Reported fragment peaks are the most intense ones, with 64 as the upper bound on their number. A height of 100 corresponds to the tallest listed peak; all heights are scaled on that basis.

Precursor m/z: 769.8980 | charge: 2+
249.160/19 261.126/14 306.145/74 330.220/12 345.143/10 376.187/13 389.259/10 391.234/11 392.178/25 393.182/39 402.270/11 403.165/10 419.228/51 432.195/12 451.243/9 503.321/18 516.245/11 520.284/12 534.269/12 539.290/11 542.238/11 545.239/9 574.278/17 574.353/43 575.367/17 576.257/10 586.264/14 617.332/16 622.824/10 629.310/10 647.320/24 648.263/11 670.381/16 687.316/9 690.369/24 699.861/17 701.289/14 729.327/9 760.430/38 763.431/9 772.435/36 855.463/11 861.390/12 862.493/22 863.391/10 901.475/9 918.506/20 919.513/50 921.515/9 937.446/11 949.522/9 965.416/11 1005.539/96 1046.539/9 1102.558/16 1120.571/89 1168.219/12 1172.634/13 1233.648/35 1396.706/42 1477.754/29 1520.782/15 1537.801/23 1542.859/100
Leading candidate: AAYLDSGTWATAAIK, high, 99%
Modifications: none | Theoretical neutral mass: 1537.7777 Da | Cleavages seen: 9 of 14 | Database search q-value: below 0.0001 | Protein's organism: Flavobacterium johnsoniae | Neutral mass: 1537.781 Da | Stretches of unproven order: G7-T8, A12-K15
Assigned peaks: {"306.145": "b3", "391.234": "a4", "402.270": "y4", "419.228": "b4", "451.243": "y9-NH3++", "503.321": "y5", "516.245": "b5-H2O", "574.353": "y6", "617.332": "y12++", "760.430": "y7", "901.475": "y9-NH3", "918.506": "y9", "1005.539": "y10", "1102.558": "y11-H2O", "1120.571": "y11", "1233.648": "y12", "1396.706": "y13"}

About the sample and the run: The sample was taken from Flavobacterium johnsoniae. Protease used: trypsin. The experiment used timsTOF Pro as its mass spectrometer.